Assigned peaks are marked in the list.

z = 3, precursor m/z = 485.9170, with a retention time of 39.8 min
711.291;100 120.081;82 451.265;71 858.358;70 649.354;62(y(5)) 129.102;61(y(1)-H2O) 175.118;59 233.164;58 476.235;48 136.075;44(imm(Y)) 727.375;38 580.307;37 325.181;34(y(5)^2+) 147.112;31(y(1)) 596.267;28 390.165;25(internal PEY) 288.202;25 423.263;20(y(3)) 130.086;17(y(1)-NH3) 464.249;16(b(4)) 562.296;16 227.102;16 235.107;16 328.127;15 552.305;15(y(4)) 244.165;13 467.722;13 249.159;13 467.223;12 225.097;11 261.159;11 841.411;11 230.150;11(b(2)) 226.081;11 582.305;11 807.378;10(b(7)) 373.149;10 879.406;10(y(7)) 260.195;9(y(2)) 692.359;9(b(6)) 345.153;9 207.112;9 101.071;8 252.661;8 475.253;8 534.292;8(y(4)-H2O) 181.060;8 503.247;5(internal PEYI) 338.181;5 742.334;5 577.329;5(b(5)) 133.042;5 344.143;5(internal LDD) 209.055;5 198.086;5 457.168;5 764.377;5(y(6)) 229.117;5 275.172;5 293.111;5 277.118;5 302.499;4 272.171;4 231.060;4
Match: TKAYLDDPEYIK, 0.99
Mods: none
Monoisotopic mass: 1454.7293 Da
Protein: Stress-induced-phosphoprotein 1 (100119701, A0A7M7G5E0)
Location: 150-161
Species: Nasonia vitripennis
Neutral mass: 1454.729 Da
Order taken from the database: T1-K2, A3-Y4

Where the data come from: Organism: Nasonia vitripennis. Digestion enzyme: trypsin. Instrument for these spectra: Q Exactive HF.